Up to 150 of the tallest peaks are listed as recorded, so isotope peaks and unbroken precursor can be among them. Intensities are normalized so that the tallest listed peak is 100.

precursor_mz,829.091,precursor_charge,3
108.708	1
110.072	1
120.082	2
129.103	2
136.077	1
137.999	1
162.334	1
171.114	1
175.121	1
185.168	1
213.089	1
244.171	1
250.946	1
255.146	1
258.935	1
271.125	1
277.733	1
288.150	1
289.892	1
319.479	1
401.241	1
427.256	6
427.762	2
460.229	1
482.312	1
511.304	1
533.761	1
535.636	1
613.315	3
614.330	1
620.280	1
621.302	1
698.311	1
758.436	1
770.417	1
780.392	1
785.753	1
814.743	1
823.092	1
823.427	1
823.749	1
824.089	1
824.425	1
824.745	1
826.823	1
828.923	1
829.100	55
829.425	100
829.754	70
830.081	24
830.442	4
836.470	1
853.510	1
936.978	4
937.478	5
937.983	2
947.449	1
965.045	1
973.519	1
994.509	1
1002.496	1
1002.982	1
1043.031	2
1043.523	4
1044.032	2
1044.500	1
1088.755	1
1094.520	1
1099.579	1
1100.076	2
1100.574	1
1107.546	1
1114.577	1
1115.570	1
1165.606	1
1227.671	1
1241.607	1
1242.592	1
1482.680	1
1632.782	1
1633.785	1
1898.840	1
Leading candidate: MRLPDGNYFFIYDNTRPIPR
Estimated confidence: 0.99
Other contenders: nothing close
Formula: C114H169N31O30S; Theoretical neutral mass: 2484.2372 Da; Explained intensity: 31%; Cleavages seen: 11 of 19; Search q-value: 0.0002; Source protein: Chemotaxis protein (C3Y92_18245, A0A4P6HP75); Measured neutral mass: 2484.251 Da; Order not fixed by the main ion series: M1-R2, G6-Y8, I11-D13, N14-R16, P17-I18
Labelled peaks: Imm-F 120.082, Imm-Y 136.077, y1 175.121, int. PD 213.089, y2-NH3 255.146, b2-NH3 271.125, b2 288.150, b3 401.241, y7^2 427.256, y4 482.312, b5 613.315, y10-NH3^2 614.330, b10^2 621.302, parent-H2O^3 823.092, parent-NH3^3 823.427, parent^3 829.100, y7-NH3 836.470, y7 853.510, y15^2 936.978, y15^2 iso1 937.478, y15^2 iso2 937.983, b8 947.449, y16^2 994.509, b16^2 1002.496, y17^2 1043.031, b9 1094.520, y18^2 1099.579, y18^2 iso1 1100.076, y18^2 iso2 1100.574, b18^2 1107.546, y9-NH3 1114.577, y10-NH3 1227.671, b10 1241.607, b13 1632.782, b13 iso1 1633.785

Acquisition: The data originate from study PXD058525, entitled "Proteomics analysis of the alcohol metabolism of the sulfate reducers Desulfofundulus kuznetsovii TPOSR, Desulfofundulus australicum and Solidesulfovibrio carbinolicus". Recorded for this sample: material: cells; genotype: wild type; treatment: electron donor: ethanol; dose: 20 mM; medium: sulfate basal medium with cobalt and vitamin B12; time: mid-exponential phase. Enzyme: trypsin. Peptides were fragmented with HCD and the spectra were recorded on Orbitrap Exploris 480.